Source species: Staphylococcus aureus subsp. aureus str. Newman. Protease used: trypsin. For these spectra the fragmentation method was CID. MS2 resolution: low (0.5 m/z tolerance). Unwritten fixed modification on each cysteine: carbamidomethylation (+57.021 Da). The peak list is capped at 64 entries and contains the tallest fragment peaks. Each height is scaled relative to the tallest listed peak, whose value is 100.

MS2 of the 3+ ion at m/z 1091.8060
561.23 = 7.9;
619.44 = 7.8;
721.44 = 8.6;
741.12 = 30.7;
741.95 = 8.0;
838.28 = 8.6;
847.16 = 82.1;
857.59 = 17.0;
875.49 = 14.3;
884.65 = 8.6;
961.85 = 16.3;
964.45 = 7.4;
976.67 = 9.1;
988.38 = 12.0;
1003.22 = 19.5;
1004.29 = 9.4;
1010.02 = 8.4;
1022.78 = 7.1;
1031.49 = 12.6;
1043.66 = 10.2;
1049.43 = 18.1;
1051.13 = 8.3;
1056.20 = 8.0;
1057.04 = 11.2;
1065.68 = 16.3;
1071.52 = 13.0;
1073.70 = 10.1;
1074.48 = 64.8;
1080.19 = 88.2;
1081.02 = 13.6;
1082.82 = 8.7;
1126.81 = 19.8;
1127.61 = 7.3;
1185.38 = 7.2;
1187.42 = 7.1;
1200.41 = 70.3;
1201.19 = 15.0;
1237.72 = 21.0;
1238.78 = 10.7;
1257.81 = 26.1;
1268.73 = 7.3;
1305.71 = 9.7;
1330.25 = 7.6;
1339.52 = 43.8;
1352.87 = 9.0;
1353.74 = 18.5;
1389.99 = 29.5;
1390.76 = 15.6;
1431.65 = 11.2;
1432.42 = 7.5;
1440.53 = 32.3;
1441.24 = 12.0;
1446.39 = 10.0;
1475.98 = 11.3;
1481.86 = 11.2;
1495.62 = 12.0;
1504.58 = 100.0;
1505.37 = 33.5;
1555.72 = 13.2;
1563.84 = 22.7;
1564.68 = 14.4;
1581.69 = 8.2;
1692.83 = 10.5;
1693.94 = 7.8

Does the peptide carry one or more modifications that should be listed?
None.

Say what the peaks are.
721.44 -> y6 | 884.65 -> y7 | 1237.72 -> y10 | 1352.87 -> y11 | 741.12 -> y12 2+ | 1692.83 -> y14 | 847.16 -> y14 2+ | 1126.81 -> y20 2+ | 1200.41 -> y21 2+ | 1257.81 -> y22 2+ | 1339.52 -> y23 2+ | 1389.99 -> y24 2+ | 1440.53 -> y25 2+ | 1475.98 -> y26 2+ | 1504.58 -> y27 2+ | 875.49 -> b8 | 1581.69 -> b15 | 1305.71 -> b24 2+ | 1330.25 -> y23-H2O 2+ | 857.59 -> b8-H2O | 1446.39 -> b26-H2O 2+ | 1481.86 -> b27-H2O 2+ | 961.85 -> y16 2+ or b18 2+ | 1010.02 -> b19-H2O 2+ or y17-H2O 2+ | 1238.78 -> y10 iso1 | 1693.94 -> y14 iso1

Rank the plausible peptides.
#1 EHGATTYDFGGTDNDPDKDSEHYGLWAFK (prob. 0.99)

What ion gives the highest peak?
The ion observed at m/z 1504.58 is y27 2+. It represents the last 27 residues (GATTYDFGGTDNDPDKDSEHYGLWAFK), charge 2+.

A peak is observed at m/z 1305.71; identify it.
That's b24 2+ at m/z 1305.71, in other words the first 24 residues (EHGATTYDFGGTDNDPDKDSEHYG), charge 2+.